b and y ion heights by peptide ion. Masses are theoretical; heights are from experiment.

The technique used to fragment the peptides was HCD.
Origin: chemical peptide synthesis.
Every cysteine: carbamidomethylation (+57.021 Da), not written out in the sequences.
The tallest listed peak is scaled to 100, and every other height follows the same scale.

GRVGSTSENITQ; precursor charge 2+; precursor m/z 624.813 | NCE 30
147.076[68] y1
214.130[2] b2
248.124[100] y2
361.208[2] y3
444.712[9] b9++
457.252[2] b5
501.254[10] b10++
551.778[23] b11++
558.299[6] b6
645.331[6] b7
774.374[16] b8
792.373[4] y7
888.417[49] b9
1001.501[61] b10
1102.549[35] b11

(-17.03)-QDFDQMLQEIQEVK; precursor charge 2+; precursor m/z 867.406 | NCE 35
147.113[44] y1
227.066[4] b2
246.181[34] y2
374.135[44] b3
375.224[39] y3
489.162[98] b4
503.282[42] y4
616.366[41] y5
617.220[100] b5
745.409[45] y6
748.261[63] b6
861.345[8] b7
873.468[54] y7
986.552[73] y8
1117.592[34] y9
1245.651[3] y10

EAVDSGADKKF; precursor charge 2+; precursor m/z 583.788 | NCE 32
166.086[11] y1
201.087[78] b2
294.181[22] y2
300.155[6] b3
333.184[3] y6++
376.701[20] y7++
415.182[4] b4
422.276[35] y3
434.214[19] y8++
483.748[27] y9++
501.249[9] b10++
519.267[15] y10++
537.303[8] y4
608.340[8] y5
665.362[25] y6
745.300[4] b8
752.394[63] y7
867.421[100] y8
873.395[3] b9
966.489[37] y9
1001.490[4] b10
1037.526[3] y10

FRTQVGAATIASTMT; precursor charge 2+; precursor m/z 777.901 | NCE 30
120.066[18] y1
251.106[89] y2
352.154[19] y3
380.709[11] b7++
416.227[21] b8++
466.751[74] b9++
523.293[42] b10++
533.283[21] b4
558.812[56] b11++
602.328[11] b12++
632.352[27] b5
689.373[16] b6
760.410[53] b7
831.447[52] b8
932.495[100] b9
1045.579[90] b10
1116.616[82] b11
1203.648[39] b12
1304.696[44] b13

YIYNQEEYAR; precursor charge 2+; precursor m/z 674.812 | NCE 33
175.119[8] y1
246.156[5] y2
277.155[26] b2
409.219[12] y3
440.218[2] b3
536.738[2] y8++
538.262[14] y4
667.305[20] y5
795.363[20] y6
909.406[42] y7
1072.469[100] y8
1185.553[6] y9

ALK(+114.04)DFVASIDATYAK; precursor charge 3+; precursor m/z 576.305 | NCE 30
147.113[5] y1
185.128[7] b2
218.150[7] y2
345.184[2] b5++
381.213[17] y3
391.208[6] y7++
394.719[4] b6++
427.266[6] b3
430.237[2] b7++
434.724[1] y8++
473.753[1] b8++
482.261[12] y4
542.293[4] b4
553.298[25] y5
668.325[100] y6
689.362[31] b5
771.894[4] y13++
781.409[29] y7
788.430[28] b6
859.467[11] b7
868.441[53] y8
939.478[42] y9
946.499[12] b8
1038.547[2] y10

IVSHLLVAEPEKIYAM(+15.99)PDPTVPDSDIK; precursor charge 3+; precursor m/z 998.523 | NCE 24
260.197[11] y2
437.251[22] b4
550.335[44] b5
592.296[22] y11++
663.419[44] b6
674.336[89] y6
715.424[22] b13++
762.487[44] b7
832.475[22] b15++
833.524[22] b8
905.992[78] b16++
962.567[56] b9
971.504[78] y9
1012.032[33] b18++
1016.501[33] y18++
1081.022[22] y19++
1116.541[44] y20++
1160.616[56] b21++
1166.075[44] y21++
1183.584[100] y11
1222.617[56] y22++
1330.620[11] y12

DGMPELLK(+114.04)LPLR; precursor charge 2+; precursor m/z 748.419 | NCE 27
175.119[2] y1
304.096[4] b3
385.256[13] y3
483.827[2] y7++
498.340[9] y4
530.192[3] b5
596.874[100] y9++
643.276[4] b6
662.394[2] y10++
740.478[14] y5
756.360[4] b7
853.562[13] y6
966.646[8] y7
998.498[5] b8
1095.688[4] y8
1111.582[3] b9
1192.741[23] y9

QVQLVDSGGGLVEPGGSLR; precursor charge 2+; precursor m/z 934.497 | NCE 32
175.119[8] y1
228.134[21] b2
288.203[2] y2
356.193[36] b3
375.235[2] y3
432.257[2] y4
469.277[20] b4
489.278[3] y5
568.345[7] b5
586.331[100] y6
683.372[2] b6
715.373[29] y7
814.442[17] y8
927.526[6] y9
941.469[2] b10
984.547[9] y10
1041.569[14] y11
1054.553[1] b11
1098.590[24] y12
1185.622[36] y13
1282.664[5] b13
1300.649[63] y14
1399.718[28] y15
1512.802[15] y16
1640.860[6] y17

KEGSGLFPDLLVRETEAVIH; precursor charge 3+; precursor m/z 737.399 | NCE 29
156.077[100] y1
258.145[3] b2
269.161[26] y2
572.304[6] b6
640.372[16] y11++
719.372[10] b7
746.412[13] y13++
819.946[10] y14++
886.465[6] b16++
904.999[6] y16++
921.983[16] b17++
931.452[6] b9
971.518[45] b18++
977.026[19] y18++
1028.060[39] b19++
1041.547[16] y19++

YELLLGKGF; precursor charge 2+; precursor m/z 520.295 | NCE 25
166.086[62] y1
223.108[7] y2
293.113[100] b2
351.203[6] y3
374.242[3] y7++
406.197[44] b3
408.224[46] y4
519.281[18] b4
521.308[58] y5
632.365[6] b5
634.392[48] y6
689.387[1] b6
747.476[89] y7
817.482[1] b7
874.503[5] b8
876.519[13] y8